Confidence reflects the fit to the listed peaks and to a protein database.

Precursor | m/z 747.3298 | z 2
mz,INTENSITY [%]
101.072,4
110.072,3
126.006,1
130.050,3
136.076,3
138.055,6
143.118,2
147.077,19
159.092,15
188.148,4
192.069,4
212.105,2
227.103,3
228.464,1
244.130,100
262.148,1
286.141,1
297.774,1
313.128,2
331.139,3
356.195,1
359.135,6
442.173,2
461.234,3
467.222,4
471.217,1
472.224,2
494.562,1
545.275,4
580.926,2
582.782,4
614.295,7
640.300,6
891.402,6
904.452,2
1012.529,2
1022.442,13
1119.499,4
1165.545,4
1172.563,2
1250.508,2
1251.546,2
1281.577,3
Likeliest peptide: SLEHFYNMPMPQ [0.99]
Theoretical neutral mass: 1492.6479 Da | Error: -1.9 ppm | Cleavages seen: 7 of 11 | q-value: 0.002 | Protein match: Iron-sulfur cluster assembly protein SufB (sufB, O32162) | Species: Bacillus subtilis | Precursor neutral mass: 1492.645 Da
What each peak is:
101.072: Q immonium
110.072: H immonium
130.050: y1-NH3
136.076: Y immonium
147.077: y1
227.103: y2-NH3
244.130: y2
467.222: b4
472.224: y4
614.295: b5
891.402: b7
1022.442: b8
1119.499: b9

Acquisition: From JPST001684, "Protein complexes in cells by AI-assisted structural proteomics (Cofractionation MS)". organism=Bacillus subtilis subsp. subtilis str. 168. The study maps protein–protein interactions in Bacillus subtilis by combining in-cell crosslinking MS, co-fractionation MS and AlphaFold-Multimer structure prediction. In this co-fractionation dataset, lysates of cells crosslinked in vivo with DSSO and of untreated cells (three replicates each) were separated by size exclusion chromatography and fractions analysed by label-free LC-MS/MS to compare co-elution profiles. Proteins were cut into peptides with trypsin. MS/MS acquired on Q Exactive.